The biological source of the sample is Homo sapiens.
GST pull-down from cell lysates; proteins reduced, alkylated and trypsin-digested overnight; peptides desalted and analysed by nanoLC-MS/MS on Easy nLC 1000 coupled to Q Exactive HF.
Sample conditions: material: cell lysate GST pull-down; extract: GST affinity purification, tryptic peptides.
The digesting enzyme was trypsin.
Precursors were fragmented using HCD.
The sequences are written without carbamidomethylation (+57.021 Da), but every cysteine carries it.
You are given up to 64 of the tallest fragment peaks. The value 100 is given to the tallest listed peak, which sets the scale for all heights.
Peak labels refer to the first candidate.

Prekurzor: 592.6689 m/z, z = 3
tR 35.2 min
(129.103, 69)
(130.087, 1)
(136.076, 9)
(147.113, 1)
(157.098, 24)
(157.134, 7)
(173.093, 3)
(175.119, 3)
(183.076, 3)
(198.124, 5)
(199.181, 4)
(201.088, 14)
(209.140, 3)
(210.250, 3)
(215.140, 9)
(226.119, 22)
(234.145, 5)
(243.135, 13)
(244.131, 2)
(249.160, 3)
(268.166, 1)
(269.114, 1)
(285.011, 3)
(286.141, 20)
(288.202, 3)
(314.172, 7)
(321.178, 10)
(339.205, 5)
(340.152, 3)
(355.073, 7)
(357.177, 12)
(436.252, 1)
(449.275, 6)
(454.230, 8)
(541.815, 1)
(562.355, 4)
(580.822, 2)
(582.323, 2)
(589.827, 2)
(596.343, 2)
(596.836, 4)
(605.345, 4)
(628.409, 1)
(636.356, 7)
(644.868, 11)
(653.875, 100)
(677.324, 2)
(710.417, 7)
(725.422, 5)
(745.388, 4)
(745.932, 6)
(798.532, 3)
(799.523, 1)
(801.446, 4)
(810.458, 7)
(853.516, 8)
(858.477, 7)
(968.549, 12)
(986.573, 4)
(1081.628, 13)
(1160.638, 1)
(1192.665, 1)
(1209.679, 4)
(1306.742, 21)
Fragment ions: 653.875: y_11^2; 129.103: a_1; 157.098: b_1; 226.119: int. PQ; 1306.742: y_11; 286.141: b_2; 201.088: int. EA; 1081.628: y_9; 968.549: y_8; 357.177: b_3; 644.868: y_11-H2O^2; 321.178: y_3; 136.076: immonium Y; 454.230: int. PQID; 853.516: y_7; 810.458: y_14^2; 314.172: int. EAI; 710.417: y_12^2; 745.932: y_13^2; 449.275: y_4; 339.205: int. IPQ; 234.145: y_2; 725.422: y_6; 198.124: int. PQ-CO; 745.388: int. PQIDKY; 801.446: y_14-H2O^2; 1209.679: y_10; 605.345: y_10^2; 562.355: y_5; 596.836: y_10-NH3^2; 183.076: int. EA-H2O; 173.093: int. EA-CO; 596.343: y_10-H2O^2; 244.131: int. DK; 582.323: int. PQIDK; 147.113: y_1; 130.087: y_1-NH3; 1192.665: y_10-NH3
Putative peptide: (+43.01)-IEAIPQIDKYLKSSK (0.85)
PTMs: carbamylation on the N-terminus; Elemental formula: C80H134N20O25; Precursor mass error: +1.1 ppm; Bonds covered: 14 of 14; Protein match: Glutathione S-transferase class-mu 26 kDa isozyme (P08515); Residues: 183-197; Protein's organism: Schistosoma japonicum; Precursor neutral mass: 1774.985 Da; Residues the ladder does not order: none